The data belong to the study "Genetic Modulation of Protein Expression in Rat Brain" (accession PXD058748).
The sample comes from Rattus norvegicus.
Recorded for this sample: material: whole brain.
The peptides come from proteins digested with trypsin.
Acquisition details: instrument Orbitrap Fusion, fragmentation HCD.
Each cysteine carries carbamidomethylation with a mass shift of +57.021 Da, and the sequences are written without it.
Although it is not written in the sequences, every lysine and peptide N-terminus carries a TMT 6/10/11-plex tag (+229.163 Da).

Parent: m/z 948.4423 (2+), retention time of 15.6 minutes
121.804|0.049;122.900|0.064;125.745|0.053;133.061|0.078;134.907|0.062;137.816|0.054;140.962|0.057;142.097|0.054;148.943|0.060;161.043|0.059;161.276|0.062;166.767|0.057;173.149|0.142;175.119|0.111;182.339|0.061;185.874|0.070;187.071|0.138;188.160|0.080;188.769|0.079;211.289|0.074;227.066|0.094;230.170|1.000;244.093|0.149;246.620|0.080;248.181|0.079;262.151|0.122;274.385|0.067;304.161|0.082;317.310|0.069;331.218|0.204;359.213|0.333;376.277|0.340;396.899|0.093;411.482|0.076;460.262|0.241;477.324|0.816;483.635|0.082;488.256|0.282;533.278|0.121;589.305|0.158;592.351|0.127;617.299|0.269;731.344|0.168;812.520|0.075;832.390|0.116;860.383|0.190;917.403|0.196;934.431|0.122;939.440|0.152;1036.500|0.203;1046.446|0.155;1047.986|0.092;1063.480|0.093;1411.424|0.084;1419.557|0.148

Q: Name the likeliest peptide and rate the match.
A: EEEGGEGEEEDTK (99%)

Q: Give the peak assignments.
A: 376.277 [y1], 477.324 [y2], 592.351 [y3], 1036.500 [y7], 359.213 [b1], 488.256 [b2], 617.299 [b3], 731.344 [b5], 860.383 [b6], 917.403 [b7], 1046.446 [b8], 1419.557 [b11], 331.218 [a1], 460.262 [a2], 589.305 [a3], 832.390 [a6], 939.440 [precursor-H2O²⁺], 187.071 [int(EG)], 244.093 [int(EGG)], 230.170 [whole tag]